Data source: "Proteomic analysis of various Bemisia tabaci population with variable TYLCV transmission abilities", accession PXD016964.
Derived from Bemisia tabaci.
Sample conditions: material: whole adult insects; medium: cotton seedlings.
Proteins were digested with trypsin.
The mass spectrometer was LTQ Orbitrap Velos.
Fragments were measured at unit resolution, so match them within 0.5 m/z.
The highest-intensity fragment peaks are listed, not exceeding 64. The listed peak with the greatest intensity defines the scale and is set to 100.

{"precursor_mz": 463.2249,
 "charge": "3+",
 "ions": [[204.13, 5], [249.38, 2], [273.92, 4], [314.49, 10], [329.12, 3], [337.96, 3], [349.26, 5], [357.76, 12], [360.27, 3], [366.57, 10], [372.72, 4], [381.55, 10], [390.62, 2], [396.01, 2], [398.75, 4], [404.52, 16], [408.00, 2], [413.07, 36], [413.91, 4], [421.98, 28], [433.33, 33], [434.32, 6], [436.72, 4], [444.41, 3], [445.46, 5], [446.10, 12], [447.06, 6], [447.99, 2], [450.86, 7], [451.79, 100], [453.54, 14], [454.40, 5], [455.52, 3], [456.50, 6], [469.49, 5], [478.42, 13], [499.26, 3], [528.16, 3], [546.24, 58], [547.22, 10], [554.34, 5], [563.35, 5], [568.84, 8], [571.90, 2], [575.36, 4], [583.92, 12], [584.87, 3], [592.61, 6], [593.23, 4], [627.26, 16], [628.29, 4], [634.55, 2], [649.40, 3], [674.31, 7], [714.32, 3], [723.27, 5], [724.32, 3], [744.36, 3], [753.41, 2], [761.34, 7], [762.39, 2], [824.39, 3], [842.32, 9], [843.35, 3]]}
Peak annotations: 204.13: y2 +GK, 433.33: y4 +ND, 546.24: y5 +I, 674.31: y6 +Q, 761.34: y7 +S, 381.55: y7^2, 563.35: y10^2 +HVQ, 499.26: b4, 627.26: b5 +Q, 314.49: b5^2, 714.32: b6 +S, 357.76: b6^2, 842.32: b7 +Q, 421.98: b7^2, 478.42: b8^2 +I, 583.92: b10-H2O^2, 413.07: b7-H2O^2 or b7-NH3^2, 434.32: y4 13C, 547.22: y5 13C, 628.29: b5 13C, 762.39: y7 13C, 843.35: b7 13C
Call: DFHVQSQINDGK
Conf.: 99%
Modified residues: none; Elemental formula: C59H90N18O21; Error: +0.1 ppm; Explained intensity: 50%; Bond coverage: 7 of 11; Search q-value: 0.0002; Protein: Voltage-dependent anion-selective channel (BEMITA_LOCUS10829, A0A9P0G139); Organism: Bemisia tabaci; Neutral mass: 1386.653 Da; Order not shown by the fragments: D1-F2, H3-V4, N9-D10, G11-K12